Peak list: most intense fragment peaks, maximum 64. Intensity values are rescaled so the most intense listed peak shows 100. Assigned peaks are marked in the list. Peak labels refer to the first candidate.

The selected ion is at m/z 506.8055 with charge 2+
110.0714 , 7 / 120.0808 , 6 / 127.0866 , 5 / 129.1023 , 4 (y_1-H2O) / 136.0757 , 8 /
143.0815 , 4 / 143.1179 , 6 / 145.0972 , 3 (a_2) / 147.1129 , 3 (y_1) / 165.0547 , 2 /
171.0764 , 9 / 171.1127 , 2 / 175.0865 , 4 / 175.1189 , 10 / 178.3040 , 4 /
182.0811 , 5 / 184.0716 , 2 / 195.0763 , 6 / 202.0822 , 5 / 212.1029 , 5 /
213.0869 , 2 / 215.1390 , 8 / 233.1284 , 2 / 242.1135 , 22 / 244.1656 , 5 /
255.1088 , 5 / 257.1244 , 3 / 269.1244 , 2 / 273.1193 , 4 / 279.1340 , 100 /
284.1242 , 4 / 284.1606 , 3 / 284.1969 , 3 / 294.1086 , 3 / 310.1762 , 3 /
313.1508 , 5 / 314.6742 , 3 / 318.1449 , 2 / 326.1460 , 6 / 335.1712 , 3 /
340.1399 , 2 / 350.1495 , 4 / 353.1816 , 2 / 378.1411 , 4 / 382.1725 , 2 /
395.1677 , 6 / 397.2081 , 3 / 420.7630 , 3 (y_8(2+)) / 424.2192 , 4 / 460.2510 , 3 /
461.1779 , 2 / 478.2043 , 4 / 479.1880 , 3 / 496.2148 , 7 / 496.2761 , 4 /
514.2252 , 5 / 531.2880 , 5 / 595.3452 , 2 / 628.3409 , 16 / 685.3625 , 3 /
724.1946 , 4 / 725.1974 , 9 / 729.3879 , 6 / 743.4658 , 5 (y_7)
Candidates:
  ATPDAIVVVK (45%)

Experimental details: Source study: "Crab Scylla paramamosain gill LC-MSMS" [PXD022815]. organism=Scylla paramamosain. The digesting enzyme was trypsin. The instrument was Orbitrap Fusion Lumos, and the fragmentation method was HCD.